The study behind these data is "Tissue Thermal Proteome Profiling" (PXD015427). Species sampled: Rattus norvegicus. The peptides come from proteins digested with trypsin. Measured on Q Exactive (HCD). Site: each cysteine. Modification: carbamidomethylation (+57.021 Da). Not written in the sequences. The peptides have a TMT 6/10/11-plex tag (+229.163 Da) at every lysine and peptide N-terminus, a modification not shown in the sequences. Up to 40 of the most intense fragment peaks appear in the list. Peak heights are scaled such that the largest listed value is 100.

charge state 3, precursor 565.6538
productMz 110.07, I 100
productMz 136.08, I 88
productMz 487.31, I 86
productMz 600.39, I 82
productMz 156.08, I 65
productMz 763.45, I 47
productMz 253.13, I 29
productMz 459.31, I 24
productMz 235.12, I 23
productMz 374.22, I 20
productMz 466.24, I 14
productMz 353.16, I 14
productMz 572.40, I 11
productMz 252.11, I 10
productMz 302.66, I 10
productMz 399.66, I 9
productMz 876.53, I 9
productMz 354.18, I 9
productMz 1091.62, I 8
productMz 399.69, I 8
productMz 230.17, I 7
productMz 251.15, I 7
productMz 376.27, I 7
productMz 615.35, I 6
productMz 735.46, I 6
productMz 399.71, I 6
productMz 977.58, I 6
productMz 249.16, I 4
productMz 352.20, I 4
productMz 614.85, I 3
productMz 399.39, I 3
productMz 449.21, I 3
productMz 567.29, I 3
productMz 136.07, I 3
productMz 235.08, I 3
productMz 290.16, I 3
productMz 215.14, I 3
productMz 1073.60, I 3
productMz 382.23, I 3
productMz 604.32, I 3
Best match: SGLIYLTNHITPH
Estimated confidence: 99%
Competing matches: none close
PTMs: only the fixed ones | Molecular formula: C75[13C]4H124N19[15N]O21 | Precursor error: +2.4 ppm | Share of listed intensity explained: 91% | Cleavages seen: 11 of 12 | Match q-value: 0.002 | Protein match: IKAROS family zinc finger 1 (Ikzf1, A0A0G2JVD9) | Taxon: Rattus norvegicus | Peptide ends: one end was not made by the enzyme
Fragment assignments:
110.07 → imm H
136.08 → imm Y
156.08 → y1
215.14 → int LT
230.17 → intact tag
235.12 → y2-H2O
251.15 → int HI
252.11 → int NH
253.13 → y2
302.66 → y5 2+
352.20 → int HIT
353.16 → int TNH
354.18 → y3
374.22 → b2
459.31 → a3
466.24 → int LTNH
487.31 → b3
572.40 → a4
600.39 → b4
604.32 → y5
614.85 → b9 2+
735.46 → a5
763.45 → b5
876.53 → b6
977.58 → b7
1091.62 → b8